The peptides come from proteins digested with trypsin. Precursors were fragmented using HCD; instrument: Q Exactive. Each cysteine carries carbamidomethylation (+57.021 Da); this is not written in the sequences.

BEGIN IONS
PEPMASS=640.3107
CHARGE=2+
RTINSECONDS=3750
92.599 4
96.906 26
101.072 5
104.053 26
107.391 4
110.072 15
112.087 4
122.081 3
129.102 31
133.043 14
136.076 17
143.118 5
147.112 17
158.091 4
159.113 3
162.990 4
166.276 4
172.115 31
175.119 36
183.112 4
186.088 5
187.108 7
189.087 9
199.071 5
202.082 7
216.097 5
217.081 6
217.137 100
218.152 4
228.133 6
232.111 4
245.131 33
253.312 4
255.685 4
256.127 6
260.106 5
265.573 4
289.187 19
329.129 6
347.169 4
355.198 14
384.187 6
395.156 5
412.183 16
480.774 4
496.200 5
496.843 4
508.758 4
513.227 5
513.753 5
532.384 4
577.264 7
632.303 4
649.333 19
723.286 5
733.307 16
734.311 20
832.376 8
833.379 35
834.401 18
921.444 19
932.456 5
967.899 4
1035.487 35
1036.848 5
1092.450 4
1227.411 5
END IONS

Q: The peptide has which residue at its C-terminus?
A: Residue: lysine (K).

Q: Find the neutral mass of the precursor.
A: 1278.607 Da, i.e. (m/z − 1.00728) × 2.

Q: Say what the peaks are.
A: 101.072 is immonium Q, 104.053 is immonium M, 129.102 is y1-H2O, 133.043 is immonium C(cam), 147.112 is y1, 217.137 is a2, 218.152 is y2, 245.131 is b2, 289.187 is y3, 632.303 is y6-NH3, 649.333 is y6, 921.444 is y9, 1035.487 is y10

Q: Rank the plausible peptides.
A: MLNSGQSCIAAK, firm, 99%

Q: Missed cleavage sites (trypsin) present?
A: None were missed.

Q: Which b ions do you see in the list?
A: b2.

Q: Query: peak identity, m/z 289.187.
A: mz=289.187; ion=y3; description=the last 3 residues (AAK), charge 1+